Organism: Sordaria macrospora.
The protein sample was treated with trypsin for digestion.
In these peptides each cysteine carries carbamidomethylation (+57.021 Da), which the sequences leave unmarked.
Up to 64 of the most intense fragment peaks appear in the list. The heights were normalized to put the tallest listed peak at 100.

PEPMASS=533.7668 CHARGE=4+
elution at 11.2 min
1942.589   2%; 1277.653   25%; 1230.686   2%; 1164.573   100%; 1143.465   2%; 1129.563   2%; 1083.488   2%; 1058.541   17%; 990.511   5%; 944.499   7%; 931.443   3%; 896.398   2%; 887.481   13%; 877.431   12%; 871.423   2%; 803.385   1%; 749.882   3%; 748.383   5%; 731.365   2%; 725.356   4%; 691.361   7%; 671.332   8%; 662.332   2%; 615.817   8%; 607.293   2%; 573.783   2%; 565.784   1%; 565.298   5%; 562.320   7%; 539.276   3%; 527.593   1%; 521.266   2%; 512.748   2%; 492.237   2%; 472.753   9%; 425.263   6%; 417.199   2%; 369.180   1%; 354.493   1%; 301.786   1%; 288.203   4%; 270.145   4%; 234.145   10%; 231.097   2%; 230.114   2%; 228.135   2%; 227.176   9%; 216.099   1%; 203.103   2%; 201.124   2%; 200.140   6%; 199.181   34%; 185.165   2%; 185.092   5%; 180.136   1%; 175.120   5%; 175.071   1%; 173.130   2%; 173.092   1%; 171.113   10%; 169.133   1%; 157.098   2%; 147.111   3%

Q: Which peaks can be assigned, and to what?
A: [(175.120, "y1 +R"), (288.203, "y2 +I"), (425.263, "y3 +H"), (562.320, "y4 +H"), (691.361, "y5 +E"), (887.481, "y7 +PV"), (944.499, "y8 +G"), (472.753, "y8 2+"), (1058.541, "y9 +N"), (565.298, "y10 2+ +A"), (615.817, "y11 2+ +T"), (171.113, "b2 +AV"), (521.266, "y9-NH3 2+"), (671.332, "y12-NH3 2+"), (749.882, "y14-H2O 2+"), (871.423, "y16-H2O 2+")]

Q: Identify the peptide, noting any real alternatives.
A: AVTTENGTQTANGPVEHHIR [almost certain]

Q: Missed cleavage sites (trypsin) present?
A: No site was missed.

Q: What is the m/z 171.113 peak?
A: The signal at m/z 171.113 is annotated b2: the first 2 residues (AV), charge 1+.

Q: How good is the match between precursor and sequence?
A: The computed m/z is 533.7674; the error is therefore -1.2 ppm.